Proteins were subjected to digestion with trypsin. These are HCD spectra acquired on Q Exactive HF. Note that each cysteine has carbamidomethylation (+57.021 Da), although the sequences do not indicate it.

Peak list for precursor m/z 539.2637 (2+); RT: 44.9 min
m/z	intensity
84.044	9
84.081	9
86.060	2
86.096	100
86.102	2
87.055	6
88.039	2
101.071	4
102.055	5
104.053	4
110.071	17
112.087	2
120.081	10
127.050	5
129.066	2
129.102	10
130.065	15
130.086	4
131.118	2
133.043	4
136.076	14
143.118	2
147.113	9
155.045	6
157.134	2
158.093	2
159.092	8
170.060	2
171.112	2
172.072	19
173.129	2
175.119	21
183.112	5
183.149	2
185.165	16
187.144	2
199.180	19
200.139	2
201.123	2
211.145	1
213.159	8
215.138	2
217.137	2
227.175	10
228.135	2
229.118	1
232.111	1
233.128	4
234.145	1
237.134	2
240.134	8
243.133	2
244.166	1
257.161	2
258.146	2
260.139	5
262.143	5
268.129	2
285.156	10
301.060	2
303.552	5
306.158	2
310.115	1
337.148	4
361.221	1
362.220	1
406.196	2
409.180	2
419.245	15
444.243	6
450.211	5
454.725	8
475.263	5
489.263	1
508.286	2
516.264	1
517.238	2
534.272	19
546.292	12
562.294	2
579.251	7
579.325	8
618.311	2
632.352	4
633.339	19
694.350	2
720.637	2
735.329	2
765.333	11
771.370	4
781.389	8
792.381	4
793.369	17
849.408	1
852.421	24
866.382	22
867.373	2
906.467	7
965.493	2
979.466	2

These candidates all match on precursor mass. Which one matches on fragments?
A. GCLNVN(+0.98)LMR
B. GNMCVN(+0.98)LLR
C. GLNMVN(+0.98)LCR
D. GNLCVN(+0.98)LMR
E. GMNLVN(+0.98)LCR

Candidate D, GNLCVN(+0.98)LMR. Matched b and y ions stand at 5 for A, 3 for B, 4 for C, 8 for D and 1 for E.

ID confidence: very high
Explained peaks: 175.119 -> y1 +R | 306.158 -> y2 +M | 419.245 -> y3 +L | 534.272 -> y4 +N(+0.98) | 633.339 -> y5 +V | 793.369 -> y6 +C | 172.072 -> b2 +GN | 285.156 -> b3 +L | 158.093 -> y1-NH3 | 155.045 -> b2-NH3 | 268.129 -> b3-NH3 | 257.161 -> a3 | 86.096 -> Imm-L/I | 87.055 -> Imm-N | 104.053 -> Imm-M | 112.087 -> Imm-R-NH3 | 133.043 -> Imm-C(cam)